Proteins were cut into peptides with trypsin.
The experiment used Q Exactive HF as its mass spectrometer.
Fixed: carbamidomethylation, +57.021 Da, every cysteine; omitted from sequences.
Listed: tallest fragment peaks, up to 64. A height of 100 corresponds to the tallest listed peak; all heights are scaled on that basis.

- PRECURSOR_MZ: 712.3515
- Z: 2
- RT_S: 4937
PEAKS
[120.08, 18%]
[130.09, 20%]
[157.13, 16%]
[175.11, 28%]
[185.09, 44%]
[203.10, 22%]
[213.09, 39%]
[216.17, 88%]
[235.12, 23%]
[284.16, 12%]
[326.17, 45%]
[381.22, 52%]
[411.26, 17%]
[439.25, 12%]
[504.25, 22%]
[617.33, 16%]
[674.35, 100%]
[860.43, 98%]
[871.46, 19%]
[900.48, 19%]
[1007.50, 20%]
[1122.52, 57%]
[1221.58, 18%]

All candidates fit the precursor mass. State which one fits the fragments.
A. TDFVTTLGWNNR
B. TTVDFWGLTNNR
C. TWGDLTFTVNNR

Answer: B (TTVDFWGLTNNR). Looking at matched b and y ions, we get 1 for A, 8 for B and 0 for C.

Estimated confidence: almost certain, 99%
Explained peaks: 120.08 imm(F), 175.11 a2, 185.09 b2-H2O, 203.10 b2, 284.16 b3-H2O, 504.25 y4, 617.33 y5, 674.35 y6, 860.43 y7, 1007.50 y8, 1122.52 y9, 1221.58 y10